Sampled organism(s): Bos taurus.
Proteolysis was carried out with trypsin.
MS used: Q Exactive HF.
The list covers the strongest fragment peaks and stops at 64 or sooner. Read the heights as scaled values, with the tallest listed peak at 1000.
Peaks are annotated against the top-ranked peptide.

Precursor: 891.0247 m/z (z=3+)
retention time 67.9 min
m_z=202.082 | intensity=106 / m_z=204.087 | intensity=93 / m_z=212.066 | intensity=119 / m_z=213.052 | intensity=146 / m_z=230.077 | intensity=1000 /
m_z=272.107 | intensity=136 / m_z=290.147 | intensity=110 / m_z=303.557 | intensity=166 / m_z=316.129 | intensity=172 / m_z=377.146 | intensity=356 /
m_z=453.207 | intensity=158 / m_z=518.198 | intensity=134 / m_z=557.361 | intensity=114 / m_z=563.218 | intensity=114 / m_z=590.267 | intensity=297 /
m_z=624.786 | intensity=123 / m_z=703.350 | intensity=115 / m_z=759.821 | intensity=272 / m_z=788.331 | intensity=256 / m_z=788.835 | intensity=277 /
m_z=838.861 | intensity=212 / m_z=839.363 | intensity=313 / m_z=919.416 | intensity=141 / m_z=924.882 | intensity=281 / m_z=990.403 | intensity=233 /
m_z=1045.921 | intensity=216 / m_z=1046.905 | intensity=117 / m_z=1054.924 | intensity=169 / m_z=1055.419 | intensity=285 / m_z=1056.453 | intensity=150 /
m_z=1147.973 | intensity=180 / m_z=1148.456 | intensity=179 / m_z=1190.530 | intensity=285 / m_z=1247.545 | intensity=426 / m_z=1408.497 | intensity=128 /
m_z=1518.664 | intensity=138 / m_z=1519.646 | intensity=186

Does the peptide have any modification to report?
Yes. The peptide carries the following: propionamide on C12 and propionamide on C15.

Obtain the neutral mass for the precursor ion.
It is 2670.052 Da, since (m/z − 1.00728) × 3 gives that value.

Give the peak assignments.
y2 +DR at 290.147 | y3 +Y at 453.207 | y4 +H at 590.267 | y5 +I at 703.350 | y7 +SE at 919.416 | y9 +PC[Propionamide] at 1190.530 | y10 +G at 1247.545 | y12 +PC[Propionamide] at 1518.664 | y12++ at 759.821 | y13++ +G at 788.331 | y14++ +T at 838.861 | y16++ +GD at 924.882 | y17++ +M at 990.403 | y18++ +E at 1054.924 | y19++ +W at 1147.973 | b2 +DN at 230.077 | b3 +F at 377.146 | b4 +W at 563.218 | y18-H2O++ at 1045.921 | b2-H2O at 212.066 | b2-NH3 at 213.052 | a2 at 202.082 | int(PC[Propionamide]) at 272.107 | int(WE) at 316.129 | y13++ iso1 at 788.835 | y14++ iso1 at 839.363 | y18++ iso1 at 1055.419

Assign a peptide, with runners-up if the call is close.
DNFWEMGDTGPC[Propionamide]GPC[Propionamide]SEIHYDR (99%)

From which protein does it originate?
Alanine--tRNA ligase (AARS1, A0AAA9T5V4), residues 240 to 261; number of other genes with the same peptide: 1.